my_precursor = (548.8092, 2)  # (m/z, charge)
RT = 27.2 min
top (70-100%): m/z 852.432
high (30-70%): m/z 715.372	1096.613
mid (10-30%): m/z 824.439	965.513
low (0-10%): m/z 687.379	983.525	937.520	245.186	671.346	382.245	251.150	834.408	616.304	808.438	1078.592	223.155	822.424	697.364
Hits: {"SPRSSTVHIL": "90%"}
Modifications: none; Explained intensity: 94%; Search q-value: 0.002; Species: Homo sapiens; Precursor neutral mass: 1095.604 Da; Stretches of unproven order: S1-T6
Ion assignments:
mz,ion
245.19,y2
382.25,y3
616.30,b6
715.37,b7
852.43,b8
965.51,b9
697.36,b7-H2O
687.38,a7
824.44,a8
937.52,a9
1096.61,precursor
223.16,int HI-CO
251.15,int HI

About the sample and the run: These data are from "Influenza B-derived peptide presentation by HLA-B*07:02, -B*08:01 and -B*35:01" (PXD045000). Sample source (organism): Homo sapiens. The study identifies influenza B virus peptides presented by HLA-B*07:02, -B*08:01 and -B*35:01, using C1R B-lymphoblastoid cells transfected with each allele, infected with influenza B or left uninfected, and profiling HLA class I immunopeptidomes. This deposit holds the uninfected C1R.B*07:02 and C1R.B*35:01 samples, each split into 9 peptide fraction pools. Experimental condition: strain: C1R.B*07:02; material: B-lymphoblastoid cells; genotype: transfected with HLA-B*07:02; treatment: uninfected; extract: HLA class I peptides immunopurified with W6/32 antibody; fraction: pool 6. Prep note: protease digestion skipped. Spectra from Q Exactive.